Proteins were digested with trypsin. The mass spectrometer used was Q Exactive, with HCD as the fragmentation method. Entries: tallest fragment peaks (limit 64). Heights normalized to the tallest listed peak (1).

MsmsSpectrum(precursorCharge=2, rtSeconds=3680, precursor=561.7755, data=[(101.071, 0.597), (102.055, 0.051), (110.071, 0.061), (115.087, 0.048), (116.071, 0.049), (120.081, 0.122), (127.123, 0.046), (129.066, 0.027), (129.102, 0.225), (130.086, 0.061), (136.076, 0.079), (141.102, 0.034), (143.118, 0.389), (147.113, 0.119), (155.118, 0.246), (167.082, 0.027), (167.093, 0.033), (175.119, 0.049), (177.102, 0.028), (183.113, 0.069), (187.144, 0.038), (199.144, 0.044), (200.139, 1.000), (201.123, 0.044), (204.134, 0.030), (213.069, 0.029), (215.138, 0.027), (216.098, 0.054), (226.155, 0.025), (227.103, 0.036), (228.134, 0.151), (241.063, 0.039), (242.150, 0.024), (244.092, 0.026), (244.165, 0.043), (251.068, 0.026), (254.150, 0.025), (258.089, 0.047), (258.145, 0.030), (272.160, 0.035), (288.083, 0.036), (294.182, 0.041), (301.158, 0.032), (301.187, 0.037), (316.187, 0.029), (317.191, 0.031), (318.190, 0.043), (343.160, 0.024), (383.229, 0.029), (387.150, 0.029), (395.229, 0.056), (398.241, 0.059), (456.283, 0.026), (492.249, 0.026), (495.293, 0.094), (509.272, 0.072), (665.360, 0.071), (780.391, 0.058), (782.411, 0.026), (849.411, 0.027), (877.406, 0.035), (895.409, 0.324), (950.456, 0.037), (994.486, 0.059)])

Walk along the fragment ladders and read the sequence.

For the precursor at m/z 561.7755 in charge state 2+, the neutral mass is 1121.536 Da.

y series from the C-terminal end, starting value H2O + H+ (19.018):
y1 147.113: +128.095 = K
y2 294.182: +147.069 = F
y3 395.229: +101.047 = T
y4 509.272: +114.043 = N
y? 665.360: +156.088 = possibly R, or G + V (order not shown)
y? 780.391: +115.031 = D
y? 895.409: +115.018 = D
y? 994.486: +99.077 = V
Difference between MH+ and the last y ion: 128.06 = A with the terminal +57.02

b ladder, read from the N-terminal end, beginning with a proton (1.007):
b1 129.066: +128.059 = A with the terminal +57.02
b2 228.134: +99.068 = V
b3 343.160: +115.026 = D

From these steps alone: [Carbamidomethyl]-AVDD<156.088>NTFK.

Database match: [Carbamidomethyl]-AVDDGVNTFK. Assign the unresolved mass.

GV accounts for the 156.088 gap (calc. 156.090).
Total: 1121.535 Da calculated, 1121.536 Da from the precursor.

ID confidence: highly likely
Fragment matches: 147.113 (y1), 294.182 (y2), 395.229 (y3), 509.272 (y4), 665.360 (y6), 780.391 (y7), 895.409 (y8), 994.486 (y9), 129.066 (b1), 228.134 (b2), 343.160 (b3), 129.102 (y1-18), 130.086 (y1-17), 492.249 (y4-17), 877.406 (y8-18), 101.071 (a1), 200.139 (a2), 216.098 (internal-NT), 288.083 (internal-DDG), 387.150 (internal-VDDG), 120.081 (imm F)